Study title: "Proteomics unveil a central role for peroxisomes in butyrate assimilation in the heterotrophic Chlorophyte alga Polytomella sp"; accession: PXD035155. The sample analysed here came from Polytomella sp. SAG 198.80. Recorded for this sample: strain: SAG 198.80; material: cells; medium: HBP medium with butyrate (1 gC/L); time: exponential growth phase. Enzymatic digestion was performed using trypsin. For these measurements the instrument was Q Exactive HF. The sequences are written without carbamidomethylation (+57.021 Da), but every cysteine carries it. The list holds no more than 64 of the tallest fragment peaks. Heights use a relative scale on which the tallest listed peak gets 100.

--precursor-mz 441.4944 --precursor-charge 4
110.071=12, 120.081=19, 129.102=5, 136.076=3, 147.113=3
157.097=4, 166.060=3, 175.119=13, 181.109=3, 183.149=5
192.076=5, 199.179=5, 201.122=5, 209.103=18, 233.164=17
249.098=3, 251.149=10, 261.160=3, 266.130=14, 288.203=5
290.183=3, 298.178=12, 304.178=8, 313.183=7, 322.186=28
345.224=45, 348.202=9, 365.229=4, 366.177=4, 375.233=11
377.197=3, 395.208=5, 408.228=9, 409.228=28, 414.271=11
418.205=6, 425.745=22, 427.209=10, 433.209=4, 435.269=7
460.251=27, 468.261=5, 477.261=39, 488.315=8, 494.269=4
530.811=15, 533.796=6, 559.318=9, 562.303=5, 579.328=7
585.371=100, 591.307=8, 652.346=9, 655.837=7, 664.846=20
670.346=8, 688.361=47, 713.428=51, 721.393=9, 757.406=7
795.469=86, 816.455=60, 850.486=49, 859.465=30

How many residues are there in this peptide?
Number of residues: 15.

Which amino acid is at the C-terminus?
The residue is arginine (R).

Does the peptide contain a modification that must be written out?
No.

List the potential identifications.
AHLLFDLHKEVDGLR
Estimated confidence: 99%

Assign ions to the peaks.
816.455: y7 | 688.361: y6 | 345.224: y3 | 477.261: y8 2+ | 322.186: b3 | 460.251: y4 | 664.846: y11 2+ | 120.081: immonium F | 209.103: b2 | 175.119: y1 | 110.071: immonium H | 251.149: int HL | 721.393: y12 2+ | 559.318: y5 | 670.346: y6-H2O | 304.178: b3-H2O | 435.269: b4 | 288.203: y2 | 494.269: int DLHK | 366.177: int DLH | 181.109: a2
Probable co-eluting peptide: LFPLHQPLLSR, charge 3, m/z 440.93; its peaks: 261.160: b2 | 375.233: y3 | 488.315: y4 | 585.371: y5 | 713.428: y6 | 850.486: y7